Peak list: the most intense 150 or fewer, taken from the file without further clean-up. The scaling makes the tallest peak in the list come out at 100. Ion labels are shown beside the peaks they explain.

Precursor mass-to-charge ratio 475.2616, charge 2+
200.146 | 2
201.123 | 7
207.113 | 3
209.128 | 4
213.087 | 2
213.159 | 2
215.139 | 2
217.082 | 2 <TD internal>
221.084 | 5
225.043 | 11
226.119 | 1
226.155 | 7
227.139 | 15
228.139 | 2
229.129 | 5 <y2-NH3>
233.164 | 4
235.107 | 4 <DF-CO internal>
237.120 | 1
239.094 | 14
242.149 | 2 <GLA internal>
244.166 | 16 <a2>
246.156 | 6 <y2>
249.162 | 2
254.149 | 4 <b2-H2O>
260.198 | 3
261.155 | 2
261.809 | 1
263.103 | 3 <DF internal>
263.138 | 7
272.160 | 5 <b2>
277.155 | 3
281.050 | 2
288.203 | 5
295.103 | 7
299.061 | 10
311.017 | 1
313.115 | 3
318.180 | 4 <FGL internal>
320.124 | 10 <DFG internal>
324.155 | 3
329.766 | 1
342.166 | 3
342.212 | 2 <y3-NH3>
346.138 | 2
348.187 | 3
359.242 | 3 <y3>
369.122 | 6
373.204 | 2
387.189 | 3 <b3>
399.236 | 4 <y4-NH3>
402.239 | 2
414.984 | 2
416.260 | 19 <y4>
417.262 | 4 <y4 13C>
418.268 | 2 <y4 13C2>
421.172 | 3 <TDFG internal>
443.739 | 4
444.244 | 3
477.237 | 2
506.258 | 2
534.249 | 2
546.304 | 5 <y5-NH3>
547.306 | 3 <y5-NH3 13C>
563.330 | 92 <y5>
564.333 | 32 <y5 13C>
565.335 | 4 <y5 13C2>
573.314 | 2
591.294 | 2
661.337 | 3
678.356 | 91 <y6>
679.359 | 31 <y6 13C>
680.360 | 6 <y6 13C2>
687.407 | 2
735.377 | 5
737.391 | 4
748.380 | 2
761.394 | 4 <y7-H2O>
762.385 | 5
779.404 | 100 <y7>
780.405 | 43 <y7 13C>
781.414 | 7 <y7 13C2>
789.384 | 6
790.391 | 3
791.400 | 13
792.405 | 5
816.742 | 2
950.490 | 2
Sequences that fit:
  (+57.02)-ITDFGLAR: fairly confident
Mods: carbamidomethylation on the N-terminus
Error: +6.1 ppm
Bond coverage: 6 of 7
Stretches of unproven order: A7-R8

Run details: The biological source of the sample is Homo sapiens. Sample conditions: strain: HEK293T; material: cells; genotype: HER2 overexpression. For digestion, trypsin was used. Spectra from Q Exactive, fragmentation method HCD.